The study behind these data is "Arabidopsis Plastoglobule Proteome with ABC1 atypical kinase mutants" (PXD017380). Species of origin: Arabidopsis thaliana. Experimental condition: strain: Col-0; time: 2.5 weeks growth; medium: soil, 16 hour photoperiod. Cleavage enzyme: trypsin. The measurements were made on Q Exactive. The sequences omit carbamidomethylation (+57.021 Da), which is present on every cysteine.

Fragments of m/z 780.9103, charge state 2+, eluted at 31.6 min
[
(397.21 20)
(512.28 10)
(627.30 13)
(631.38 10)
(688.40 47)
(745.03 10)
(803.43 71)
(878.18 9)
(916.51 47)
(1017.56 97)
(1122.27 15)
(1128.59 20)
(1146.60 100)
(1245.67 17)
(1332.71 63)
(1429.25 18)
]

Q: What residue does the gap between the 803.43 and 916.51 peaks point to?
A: The two peaks differ by 113.08; this matches leucine or isoleucine (L/I), residue mass 113.08.

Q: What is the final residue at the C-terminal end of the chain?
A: Lysine (K).

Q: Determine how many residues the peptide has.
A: It has 15 residues.

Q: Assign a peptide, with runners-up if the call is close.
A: EVSVETIDGGNTIVK (prob. 99%)

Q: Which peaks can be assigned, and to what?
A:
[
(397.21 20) b_4-H2O
(512.28 10) unassigned
(627.30 13) b_6-H2O
(631.38 10) y_6
(688.40 47) y_7
(745.03 10) unassigned
(803.43 71) y_8
(878.18 9) unassigned
(916.51 47) y_9
(1017.56 97) y_10
(1122.27 15) unassigned
(1128.59 20) y_11-H2O
(1146.60 100) y_11
(1245.67 17) y_12
(1332.71 63) y_13
(1429.25 18) unassigned
]